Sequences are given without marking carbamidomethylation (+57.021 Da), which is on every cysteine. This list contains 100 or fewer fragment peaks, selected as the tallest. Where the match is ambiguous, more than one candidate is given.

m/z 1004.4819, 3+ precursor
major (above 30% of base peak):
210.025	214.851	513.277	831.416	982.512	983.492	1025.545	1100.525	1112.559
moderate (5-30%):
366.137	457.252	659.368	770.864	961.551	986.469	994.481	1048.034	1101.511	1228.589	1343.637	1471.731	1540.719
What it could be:
1. GMADQ[Deamidated]DGLKPTIDKPSEDSPPLEM[Oxidation]LGPR (prob. 0.50)
Precursor neutral mass: 3010.424 Da
Fragment matches: y9++ (513.277); y14++ (770.864); y9-CH4SO (961.551); y9 (1025.545); y19++ (1048.034); y10 (1112.559); b12 (1228.589); b13 (1343.637); b14 (1471.731); y14 (1540.719)

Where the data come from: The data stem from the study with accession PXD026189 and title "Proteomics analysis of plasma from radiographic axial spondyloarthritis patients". The sample is from Homo sapiens. Plasma depleted of six abundant proteins (Hu6 affinity cartridge), short SDS-PAGE migration, single band excised, trypsin digestion, label-free LC-MS/MS on Q Exactive HF. Experimental condition: material: depleted plasma; time: baseline; treatment: none (pre-treatment); clinical group: axial spondyloarthritis, non-responder. Digestion of the proteins employed trypsin. The peptides were measured on Q Exactive HF.